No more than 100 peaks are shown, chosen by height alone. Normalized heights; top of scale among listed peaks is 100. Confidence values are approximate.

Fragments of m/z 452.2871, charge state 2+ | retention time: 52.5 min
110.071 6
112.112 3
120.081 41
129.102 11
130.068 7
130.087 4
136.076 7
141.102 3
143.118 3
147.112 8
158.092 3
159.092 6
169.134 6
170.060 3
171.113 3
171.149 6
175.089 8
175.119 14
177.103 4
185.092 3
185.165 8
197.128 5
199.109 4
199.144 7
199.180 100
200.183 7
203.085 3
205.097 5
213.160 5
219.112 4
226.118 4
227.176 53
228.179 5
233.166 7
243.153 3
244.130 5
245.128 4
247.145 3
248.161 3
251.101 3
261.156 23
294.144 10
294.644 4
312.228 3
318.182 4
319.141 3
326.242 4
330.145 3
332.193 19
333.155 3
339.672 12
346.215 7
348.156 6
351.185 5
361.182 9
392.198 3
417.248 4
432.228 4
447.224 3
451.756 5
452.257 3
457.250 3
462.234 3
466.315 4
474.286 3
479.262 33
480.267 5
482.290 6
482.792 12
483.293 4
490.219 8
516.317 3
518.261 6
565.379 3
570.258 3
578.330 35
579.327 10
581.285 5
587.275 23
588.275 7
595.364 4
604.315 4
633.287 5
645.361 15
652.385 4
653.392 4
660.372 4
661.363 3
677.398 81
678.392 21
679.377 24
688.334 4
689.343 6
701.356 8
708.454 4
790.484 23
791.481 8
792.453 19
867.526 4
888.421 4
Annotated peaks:
147.112,y1
261.156,y2
332.193,y3
479.262,y4
578.330,y5
677.398,y6
790.484,y7
227.176,b2
326.242,b3
129.102,y1-H2O
130.087,y1-NH3
244.130,y2-NH3
462.234,y4-NH3
660.372,y6-NH3
199.180,a2
171.149,int. VV-CO
185.165,int. LV-CO
199.144,int. VV
213.160,int. LV
219.112,int. FA
247.145,int. VF
312.228,int. LVV
318.182,int. VFA
333.155,int. FAN
346.215,int. VVF
417.248,int. VVFA
120.081,F immonium
200.183,a2 M+1
228.179,b2 M+1
480.267,y4 M+1
791.481,y7 M+1
Possible identities:
#1 ILVVFANK (prob. 0.99)
Modified residues: none
Molecular formula: C44H74N10O10
Calculated mass: 902.5589 Da
Precursor error: +0.8 ppm
Matched intensity: 56%
Backbone bonds with an ion: 7 of 7
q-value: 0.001
Organism: Mus musculus
Order not shown by the fragments: none

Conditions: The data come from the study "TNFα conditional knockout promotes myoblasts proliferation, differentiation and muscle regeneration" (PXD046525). The sample is from Mus musculus. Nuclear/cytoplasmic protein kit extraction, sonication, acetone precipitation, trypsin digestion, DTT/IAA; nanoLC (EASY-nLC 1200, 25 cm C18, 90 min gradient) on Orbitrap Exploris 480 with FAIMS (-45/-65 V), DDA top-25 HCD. Sample conditions: material: primary myoblasts; genotype: floxed control (Tnf flox); time: 2 days differentiation; extract: cytoplasmic protein fraction. Proteins were subjected to digestion with trypsin. Instrument: Orbitrap Exploris 480; fragmentation: HCD.